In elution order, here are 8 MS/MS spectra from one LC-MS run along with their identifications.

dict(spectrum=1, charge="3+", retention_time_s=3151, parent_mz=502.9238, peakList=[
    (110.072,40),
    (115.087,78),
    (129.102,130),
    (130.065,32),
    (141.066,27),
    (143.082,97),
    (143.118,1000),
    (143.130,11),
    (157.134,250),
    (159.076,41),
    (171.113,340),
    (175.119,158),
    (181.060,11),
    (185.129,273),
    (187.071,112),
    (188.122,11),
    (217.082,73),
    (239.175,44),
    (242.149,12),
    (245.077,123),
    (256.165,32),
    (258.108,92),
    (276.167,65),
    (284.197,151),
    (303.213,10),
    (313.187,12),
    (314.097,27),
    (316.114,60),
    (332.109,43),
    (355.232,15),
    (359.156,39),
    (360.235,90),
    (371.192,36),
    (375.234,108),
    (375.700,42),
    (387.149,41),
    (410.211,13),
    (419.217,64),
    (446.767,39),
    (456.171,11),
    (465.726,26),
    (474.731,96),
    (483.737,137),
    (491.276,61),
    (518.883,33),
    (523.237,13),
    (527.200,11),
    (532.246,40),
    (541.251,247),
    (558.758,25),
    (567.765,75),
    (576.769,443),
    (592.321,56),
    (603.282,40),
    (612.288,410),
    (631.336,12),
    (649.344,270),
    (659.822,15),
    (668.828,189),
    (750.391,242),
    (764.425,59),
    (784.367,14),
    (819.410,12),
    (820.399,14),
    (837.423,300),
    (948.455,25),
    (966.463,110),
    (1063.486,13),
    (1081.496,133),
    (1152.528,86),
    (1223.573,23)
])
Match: GILAADESTGTMGKR
Est. probability: 99%
Marked peaks: y1 at 175.119 | y2 at 303.213 | y3 at 360.235 | y4 at 491.276 | y5 at 592.321 | y6 at 649.344 | y7 at 750.391 | y7²⁺ at 375.700 | y8 at 837.423 | y8²⁺ at 419.217 | y9 at 966.463 | y9²⁺ at 483.737 | y10 at 1081.496 | y10²⁺ at 541.251 | y11 at 1152.528 | y11²⁺ at 576.769 | y12 at 1223.573 | y12²⁺ at 612.288 | y13²⁺ at 668.828 | b2 at 171.113 | b3 at 284.197 | b4 at 355.232 | y6-H2O at 631.336 | y8-H2O at 819.410 | y8-NH3 at 820.399 | y8-H2O²⁺ at 410.211 | y9-H2O at 948.455 | y9-H2O²⁺ at 474.731 | y10-H2O at 1063.486 | y10-H2O²⁺ at 532.246 | y11-H2O²⁺ at 567.765 | y12-H2O²⁺ at 603.282 | y13-H2O²⁺ at 659.822 | a2 at 143.118 | internal AA-CO at 115.087 | internal TG-H2O at 141.066 | internal AA at 143.082 | internal LA-CO at 157.134 | internal TG at 159.076 | internal LA at 185.129 | internal AD at 187.071 | internal ES at 217.082 | internal DE at 245.077 | internal LAA at 256.165 | internal AAD at 258.108 | internal DES-H2O at 314.097 | internal ADE at 316.114 | internal DES at 332.109 | internal LAAD at 371.192 | internal AADE at 387.149

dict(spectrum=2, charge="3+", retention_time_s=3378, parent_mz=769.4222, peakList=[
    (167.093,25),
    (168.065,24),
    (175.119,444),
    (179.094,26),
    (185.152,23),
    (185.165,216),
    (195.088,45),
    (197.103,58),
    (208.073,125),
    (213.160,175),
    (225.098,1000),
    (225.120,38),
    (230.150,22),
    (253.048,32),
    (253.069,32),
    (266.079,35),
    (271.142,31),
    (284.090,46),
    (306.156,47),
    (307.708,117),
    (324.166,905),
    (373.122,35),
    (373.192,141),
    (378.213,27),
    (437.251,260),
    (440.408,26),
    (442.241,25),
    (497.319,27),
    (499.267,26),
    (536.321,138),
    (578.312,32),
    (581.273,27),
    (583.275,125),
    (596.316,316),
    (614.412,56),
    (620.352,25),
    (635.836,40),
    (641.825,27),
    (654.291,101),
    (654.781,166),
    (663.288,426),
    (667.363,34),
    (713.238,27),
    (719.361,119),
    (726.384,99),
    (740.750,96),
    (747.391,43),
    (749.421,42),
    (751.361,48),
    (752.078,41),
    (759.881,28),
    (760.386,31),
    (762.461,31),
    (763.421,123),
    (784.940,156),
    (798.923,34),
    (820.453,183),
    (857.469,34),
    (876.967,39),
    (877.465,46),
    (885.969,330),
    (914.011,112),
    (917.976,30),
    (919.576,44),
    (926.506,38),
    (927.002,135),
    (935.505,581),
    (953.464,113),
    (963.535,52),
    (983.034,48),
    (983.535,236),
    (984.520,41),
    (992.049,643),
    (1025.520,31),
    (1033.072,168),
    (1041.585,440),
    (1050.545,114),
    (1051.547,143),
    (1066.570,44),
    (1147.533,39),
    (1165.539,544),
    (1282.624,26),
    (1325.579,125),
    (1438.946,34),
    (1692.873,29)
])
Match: SHVIVMAATNRPNSVDVALRR
Est. probability: 90%
Marked peaks: y1 at 175.119 | y5 at 614.412 | y5²⁺ at 307.708 | y13²⁺ at 749.421 | y14²⁺ at 784.940 | y15²⁺ at 820.453 | y16²⁺ at 885.969 | y17²⁺ at 935.505 | y18²⁺ at 992.049 | y19²⁺ at 1041.585 | b2 at 225.098 | b3 at 324.166 | b4 at 437.251 | b5 at 536.321 | b6 at 667.363 | b16 at 1692.873 | b20²⁺ at 1066.570 | y16-H2O²⁺ at 876.967 | y16-NH3²⁺ at 877.465 | y17-H2O²⁺ at 926.506 | y17-NH3²⁺ at 927.002 | y18-H2O²⁺ at 983.034 | y18-NH3²⁺ at 983.535 | y19-NH3²⁺ at 1033.072 | b3-H2O at 306.156 | a2 at 197.103 | precursor-H2O³⁺ at 763.421 | internal VI-CO at 185.165 | internal VI at 213.160 | internal VMAA at 373.192

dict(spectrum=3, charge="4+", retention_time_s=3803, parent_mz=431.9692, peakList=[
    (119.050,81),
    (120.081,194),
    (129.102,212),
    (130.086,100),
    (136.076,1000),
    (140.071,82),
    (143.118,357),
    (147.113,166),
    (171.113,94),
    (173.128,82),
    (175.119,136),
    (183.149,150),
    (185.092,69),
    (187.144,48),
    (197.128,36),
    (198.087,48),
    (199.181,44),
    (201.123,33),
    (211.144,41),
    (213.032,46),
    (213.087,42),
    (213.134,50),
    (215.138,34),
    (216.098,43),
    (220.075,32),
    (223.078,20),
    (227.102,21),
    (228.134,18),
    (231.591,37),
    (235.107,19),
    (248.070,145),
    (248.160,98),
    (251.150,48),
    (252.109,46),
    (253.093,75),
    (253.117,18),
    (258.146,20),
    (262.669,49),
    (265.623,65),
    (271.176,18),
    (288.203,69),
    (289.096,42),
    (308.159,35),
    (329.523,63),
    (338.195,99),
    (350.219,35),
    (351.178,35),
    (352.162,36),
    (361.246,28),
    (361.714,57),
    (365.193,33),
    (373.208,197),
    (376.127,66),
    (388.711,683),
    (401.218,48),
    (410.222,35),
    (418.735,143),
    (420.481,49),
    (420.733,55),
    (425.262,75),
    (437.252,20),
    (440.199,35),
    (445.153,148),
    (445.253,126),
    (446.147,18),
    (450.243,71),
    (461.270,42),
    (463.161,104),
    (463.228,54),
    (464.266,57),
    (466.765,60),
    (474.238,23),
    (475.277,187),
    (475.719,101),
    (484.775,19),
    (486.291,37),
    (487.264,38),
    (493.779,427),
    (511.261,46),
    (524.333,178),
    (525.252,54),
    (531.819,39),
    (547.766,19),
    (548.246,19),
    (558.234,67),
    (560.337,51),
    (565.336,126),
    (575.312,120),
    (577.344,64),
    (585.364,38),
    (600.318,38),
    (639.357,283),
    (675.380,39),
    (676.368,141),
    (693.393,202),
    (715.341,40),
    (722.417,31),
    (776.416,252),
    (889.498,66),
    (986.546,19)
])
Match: SC[+57.0215]QSIYPLHDVHIR
Est. probability: 99%
Marked peaks: y1 at 175.119 | y2 at 288.203 | y3 at 425.262 | y3²⁺ at 213.134 | y4 at 524.333 | y4²⁺ at 262.669 | y5 at 639.357 | y6 at 776.416 | y6²⁺ at 388.711 | y7 at 889.498 | y7²⁺ at 445.253 | y8 at 986.546 | y8²⁺ at 493.779 | y8³⁺ at 329.523 | y9²⁺ at 575.312 | b2 at 248.070 | b3 at 376.127 | b4 at 463.161 | y2-NH3 at 271.176 | y8-H2O²⁺ at 484.775 | b4-H2O at 445.153 | b5-H2O at 558.234 | a2 at 220.075 | internal SI-CO at 173.128 | internal PL-CO at 183.149 | internal QS-H2O at 198.087 | internal SI at 201.123 | internal PL at 211.144 | internal QS at 216.098 | internal LH at 251.150 | internal HD at 253.093 | internal C[+57.0215]Q at 289.096 | internal VHI at 350.219 | internal HDV at 352.162 | internal PLHD at 463.228 | Imm-Y at 136.076

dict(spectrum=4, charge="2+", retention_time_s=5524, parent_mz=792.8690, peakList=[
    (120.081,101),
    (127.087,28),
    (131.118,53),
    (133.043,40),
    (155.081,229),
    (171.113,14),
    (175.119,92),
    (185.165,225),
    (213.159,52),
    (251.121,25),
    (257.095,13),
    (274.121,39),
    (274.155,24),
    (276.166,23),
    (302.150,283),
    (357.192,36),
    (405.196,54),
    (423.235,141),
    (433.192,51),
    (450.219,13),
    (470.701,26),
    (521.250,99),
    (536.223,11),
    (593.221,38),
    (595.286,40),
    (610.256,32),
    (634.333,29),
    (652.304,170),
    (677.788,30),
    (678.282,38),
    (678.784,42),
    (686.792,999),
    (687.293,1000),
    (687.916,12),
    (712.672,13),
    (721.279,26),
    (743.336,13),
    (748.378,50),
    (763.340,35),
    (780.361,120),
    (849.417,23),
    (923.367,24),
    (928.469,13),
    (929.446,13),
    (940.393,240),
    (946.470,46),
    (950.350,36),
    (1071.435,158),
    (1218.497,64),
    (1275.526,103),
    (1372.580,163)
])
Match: VIPGFMC[+57.0215]QGGDFTR
Est. probability: 99%
Marked peaks: y1 at 175.119 | y2 at 276.166 | y3 at 423.235 | y5 at 595.286 | y6 at 652.304 | y7 at 780.361 | y8 at 940.393 | y8²⁺ at 470.701 | y9 at 1071.435 | y9²⁺ at 536.223 | y10 at 1218.497 | y11 at 1275.526 | y12 at 1372.580 | y12²⁺ at 686.792 | y13²⁺ at 743.336 | b2 at 213.159 | y7-NH3 at 763.340 | y8-NH3 at 923.367 | y12-H2O²⁺ at 677.788 | y12-NH3²⁺ at 678.282 | a2 at 185.165 | internal PG-CO at 127.087 | internal PG at 155.081 | internal PGF at 302.150 | internal PGFM at 433.192 | internal PGFMC[+57.0215] at 593.221 | internal PGFMC[+57.0215]Q at 721.279 | Imm-F at 120.081 | Imm-C(cam) at 133.043 | y12-NH3²⁺ iso1 at 678.784 | y12²⁺ iso1 at 687.293

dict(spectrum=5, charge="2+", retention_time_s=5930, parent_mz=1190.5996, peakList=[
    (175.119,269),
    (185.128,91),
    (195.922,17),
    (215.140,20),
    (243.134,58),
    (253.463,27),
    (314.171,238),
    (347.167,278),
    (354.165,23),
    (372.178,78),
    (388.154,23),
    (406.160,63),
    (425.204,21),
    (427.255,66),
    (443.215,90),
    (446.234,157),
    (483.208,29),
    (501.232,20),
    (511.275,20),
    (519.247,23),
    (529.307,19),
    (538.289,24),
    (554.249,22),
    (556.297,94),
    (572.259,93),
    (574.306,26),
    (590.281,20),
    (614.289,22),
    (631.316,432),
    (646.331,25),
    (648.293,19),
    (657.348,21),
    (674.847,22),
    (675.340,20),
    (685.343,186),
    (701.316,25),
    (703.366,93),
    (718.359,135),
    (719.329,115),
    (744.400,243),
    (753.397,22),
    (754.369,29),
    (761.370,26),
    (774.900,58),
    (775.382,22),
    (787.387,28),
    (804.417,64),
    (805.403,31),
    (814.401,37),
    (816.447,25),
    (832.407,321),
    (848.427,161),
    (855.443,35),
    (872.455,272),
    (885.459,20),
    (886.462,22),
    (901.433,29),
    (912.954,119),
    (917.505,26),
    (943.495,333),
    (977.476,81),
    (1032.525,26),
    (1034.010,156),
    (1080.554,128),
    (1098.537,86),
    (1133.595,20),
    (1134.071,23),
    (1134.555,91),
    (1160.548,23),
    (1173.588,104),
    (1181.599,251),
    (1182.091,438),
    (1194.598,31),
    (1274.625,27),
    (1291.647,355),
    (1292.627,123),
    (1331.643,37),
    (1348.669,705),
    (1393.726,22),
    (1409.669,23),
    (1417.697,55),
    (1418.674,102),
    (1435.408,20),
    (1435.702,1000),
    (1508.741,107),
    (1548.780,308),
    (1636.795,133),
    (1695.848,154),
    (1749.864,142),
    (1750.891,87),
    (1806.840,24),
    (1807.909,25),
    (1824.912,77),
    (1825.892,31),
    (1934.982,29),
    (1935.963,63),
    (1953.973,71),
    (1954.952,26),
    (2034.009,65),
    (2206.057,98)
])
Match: LAELEEFISGPNHAQIGQVGDR
Est. probability: 99%
Marked peaks: y1 at 175.119 | y3 at 347.167 | y4 at 446.234 | y6 at 631.316 | y7 at 744.400 | y8 at 872.455 | y9 at 943.495 | y10 at 1080.554 | y11 at 1194.598 | y12 at 1291.647 | y12²⁺ at 646.331 | y13 at 1348.669 | y13²⁺ at 674.847 | y14 at 1435.702 | y14²⁺ at 718.359 | y15 at 1548.780 | y15²⁺ at 774.900 | y16 at 1695.848 | y16²⁺ at 848.427 | y17 at 1824.912 | y17²⁺ at 912.954 | y18²⁺ at 977.476 | y19²⁺ at 1034.010 | y20²⁺ at 1098.537 | y21²⁺ at 1134.071 | b2 at 185.128 | b3 at 314.171 | b4 at 427.255 | b5 at 556.297 | b6 at 685.343 | b7 at 832.407 | b9 at 1032.525 | b14 at 1508.741 | b15 at 1636.795 | b16 at 1749.864 | b18 at 1934.982 | b19 at 2034.009 | b21 at 2206.057 | y6-NH3 at 614.289 | y8-NH3 at 855.443 | y12-NH3 at 1274.625 | y13-NH3 at 1331.643 | y14-H2O at 1417.697 | y14-NH3 at 1418.674 | b5-H2O at 538.289 | b7-H2O at 814.401 | a6 at 657.348 | a7 at 804.417 | precursor-H2O²⁺ at 1181.599 | precursor-NH3²⁺ at 1182.091 | internal EL-CO at 215.140 | internal EL at 243.134 | internal ELE-H2O at 354.165 | internal ELE at 372.178 | internal EEF at 406.160 | internal AELE at 443.215 | internal LEEF at 519.247

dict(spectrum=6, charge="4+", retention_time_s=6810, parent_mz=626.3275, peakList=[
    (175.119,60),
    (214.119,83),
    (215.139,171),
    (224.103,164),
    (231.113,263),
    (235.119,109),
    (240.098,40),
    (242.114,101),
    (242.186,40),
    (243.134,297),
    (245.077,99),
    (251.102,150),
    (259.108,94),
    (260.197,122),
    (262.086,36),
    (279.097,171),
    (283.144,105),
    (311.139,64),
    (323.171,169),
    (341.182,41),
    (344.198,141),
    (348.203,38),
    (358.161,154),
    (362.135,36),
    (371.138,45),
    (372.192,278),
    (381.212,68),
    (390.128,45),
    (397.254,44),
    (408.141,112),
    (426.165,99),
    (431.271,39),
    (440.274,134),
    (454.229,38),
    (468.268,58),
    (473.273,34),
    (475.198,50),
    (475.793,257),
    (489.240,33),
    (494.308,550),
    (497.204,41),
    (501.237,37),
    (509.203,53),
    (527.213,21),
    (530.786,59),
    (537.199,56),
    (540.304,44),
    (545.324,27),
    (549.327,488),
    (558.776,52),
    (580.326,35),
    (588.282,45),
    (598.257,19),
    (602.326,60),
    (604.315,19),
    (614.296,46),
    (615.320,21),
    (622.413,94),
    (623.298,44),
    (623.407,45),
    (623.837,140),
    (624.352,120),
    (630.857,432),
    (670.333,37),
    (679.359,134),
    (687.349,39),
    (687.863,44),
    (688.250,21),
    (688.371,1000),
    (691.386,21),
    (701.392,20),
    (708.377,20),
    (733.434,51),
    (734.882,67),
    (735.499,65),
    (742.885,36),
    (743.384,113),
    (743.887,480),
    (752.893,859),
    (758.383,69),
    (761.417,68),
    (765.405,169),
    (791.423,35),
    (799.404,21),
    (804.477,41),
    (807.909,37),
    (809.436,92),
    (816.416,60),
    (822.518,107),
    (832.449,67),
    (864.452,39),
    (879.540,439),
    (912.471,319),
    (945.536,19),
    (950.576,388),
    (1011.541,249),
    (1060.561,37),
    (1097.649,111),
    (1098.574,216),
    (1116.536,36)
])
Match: TC[+57.0215]NVLVALEQQSVDIAHGVHVGR
Est. probability: 90%
Marked peaks: y1 at 175.119 | y4 at 468.268 | y6 at 624.352 | y7 at 761.417 | y7²⁺ at 381.212 | y8 at 832.449 | y9 at 945.536 | y9²⁺ at 473.273 | y10 at 1060.561 | y10²⁺ at 530.786 | y11²⁺ at 580.326 | y12²⁺ at 623.837 | y13²⁺ at 687.863 | y15²⁺ at 816.416 | b2 at 262.086 | b4 at 475.198 | b5 at 588.282 | b6 at 687.349 | b7 at 758.383 | y12-NH3²⁺ at 615.320 | y14-H2O²⁺ at 742.885 | y14-NH3²⁺ at 743.384 | y15-NH3²⁺ at 807.909 | y16-NH3²⁺ at 864.452

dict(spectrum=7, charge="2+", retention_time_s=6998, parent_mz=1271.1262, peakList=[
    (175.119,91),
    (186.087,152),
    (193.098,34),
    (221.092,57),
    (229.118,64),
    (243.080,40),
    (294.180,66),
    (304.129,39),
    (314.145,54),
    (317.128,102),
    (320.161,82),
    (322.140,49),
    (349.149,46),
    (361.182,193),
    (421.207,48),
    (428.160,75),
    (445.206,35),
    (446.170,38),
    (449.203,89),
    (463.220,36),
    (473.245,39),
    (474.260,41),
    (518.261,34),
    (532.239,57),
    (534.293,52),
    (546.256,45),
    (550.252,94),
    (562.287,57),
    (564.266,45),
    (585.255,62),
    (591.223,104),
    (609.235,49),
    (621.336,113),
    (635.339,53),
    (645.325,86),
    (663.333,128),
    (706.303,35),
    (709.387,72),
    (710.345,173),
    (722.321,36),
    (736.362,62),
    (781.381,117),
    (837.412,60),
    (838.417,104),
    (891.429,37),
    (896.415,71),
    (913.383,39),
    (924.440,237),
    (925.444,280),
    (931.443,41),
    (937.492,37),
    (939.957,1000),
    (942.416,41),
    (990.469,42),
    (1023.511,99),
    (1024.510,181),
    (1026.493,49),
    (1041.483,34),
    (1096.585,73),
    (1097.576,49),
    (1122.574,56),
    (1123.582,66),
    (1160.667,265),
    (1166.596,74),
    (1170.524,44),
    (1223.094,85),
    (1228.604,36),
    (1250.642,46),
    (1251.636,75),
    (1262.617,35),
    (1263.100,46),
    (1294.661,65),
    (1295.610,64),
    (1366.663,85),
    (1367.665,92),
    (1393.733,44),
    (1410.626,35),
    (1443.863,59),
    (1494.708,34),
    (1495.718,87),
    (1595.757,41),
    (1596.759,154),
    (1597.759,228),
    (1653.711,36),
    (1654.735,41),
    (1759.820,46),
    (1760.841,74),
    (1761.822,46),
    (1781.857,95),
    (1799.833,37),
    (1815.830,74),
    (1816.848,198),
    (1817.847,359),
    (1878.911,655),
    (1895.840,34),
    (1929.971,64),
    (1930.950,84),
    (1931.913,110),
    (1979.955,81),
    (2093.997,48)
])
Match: GYVELTPPC[+57.0215]MVQTQVEGGSTLFK
Est. probability: 99%
Marked peaks: y2 at 294.180 | y7 at 709.387 | y8 at 838.417 | y9 at 937.492 | y11 at 1166.596 | y12 at 1294.661 | y13 at 1393.733 | y16 at 1781.857 | y16²⁺ at 891.429 | y17 at 1878.911 | y17²⁺ at 939.957 | y18 at 1979.955 | y18²⁺ at 990.469 | b2 at 221.092 | b3 at 320.161 | b4 at 449.203 | b5 at 562.287 | b6 at 663.333 | y6-NH3 at 635.339 | y17-NH3²⁺ at 931.443 | b6-H2O at 645.325 | b16-NH3 at 1815.830 | a2 at 193.098 | a4 at 421.207 | a5 at 534.293 | precursor-NH3²⁺ at 1262.617 | internal PPC[+57.0215]MV at 585.255

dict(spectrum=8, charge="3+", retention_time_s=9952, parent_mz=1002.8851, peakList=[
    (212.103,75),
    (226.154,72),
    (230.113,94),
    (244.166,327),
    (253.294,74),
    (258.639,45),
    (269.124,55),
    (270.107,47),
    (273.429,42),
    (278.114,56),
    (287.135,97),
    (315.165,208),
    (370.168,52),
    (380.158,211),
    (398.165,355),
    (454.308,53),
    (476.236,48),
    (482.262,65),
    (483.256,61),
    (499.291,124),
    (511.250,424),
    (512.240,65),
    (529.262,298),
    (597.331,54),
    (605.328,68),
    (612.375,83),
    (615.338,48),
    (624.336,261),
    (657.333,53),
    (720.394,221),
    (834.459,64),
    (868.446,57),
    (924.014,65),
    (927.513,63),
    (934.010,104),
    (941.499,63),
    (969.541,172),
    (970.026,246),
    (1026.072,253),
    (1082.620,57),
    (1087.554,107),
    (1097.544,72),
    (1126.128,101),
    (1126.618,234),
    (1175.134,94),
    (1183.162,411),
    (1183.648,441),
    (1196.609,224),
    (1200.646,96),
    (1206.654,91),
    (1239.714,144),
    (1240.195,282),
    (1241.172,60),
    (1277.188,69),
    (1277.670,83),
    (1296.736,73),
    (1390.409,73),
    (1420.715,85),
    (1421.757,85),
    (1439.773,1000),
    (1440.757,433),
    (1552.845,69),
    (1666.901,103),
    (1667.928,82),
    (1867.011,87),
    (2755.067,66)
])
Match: EGTQLINSILASLNLPAAIEDLSGDKVPK
Est. probability: 90%
Marked peaks: y2 at 244.166 | y10 at 1087.554 | y11 at 1200.646 | y14 at 1439.773 | y14²⁺ at 720.394 | y15 at 1552.845 | y16 at 1666.901 | y18 at 1867.011 | y18²⁺ at 934.010 | y19²⁺ at 969.541 | y20²⁺ at 1026.072 | y21²⁺ at 1082.620 | y22²⁺ at 1126.128 | y23²⁺ at 1183.162 | y24²⁺ at 1239.714 | b5 at 529.262 | y2-H2O at 226.154 | y4-NH3 at 454.308 | y9-NH3 at 941.499 | y14-H2O at 1421.757 | b3-H2O at 270.107 | b4-H2O at 398.165 | b5-H2O at 511.250 | b5-NH3 at 512.240 | b6-H2O at 624.336 | internal TQ-H2O at 212.103 | internal TQ at 230.113 | internal GTQ-H2O at 269.124 | internal GTQ at 287.135 | internal INS at 315.165 | internal PAAIE at 482.262

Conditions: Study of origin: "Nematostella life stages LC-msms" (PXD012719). The sample analysed here came from Nematostella vectensis. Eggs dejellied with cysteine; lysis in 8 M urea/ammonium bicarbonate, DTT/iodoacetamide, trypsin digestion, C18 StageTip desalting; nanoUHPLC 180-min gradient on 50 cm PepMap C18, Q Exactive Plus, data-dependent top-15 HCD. Digestion protease: trypsin. Spectra were acquired by HCD fragmentation.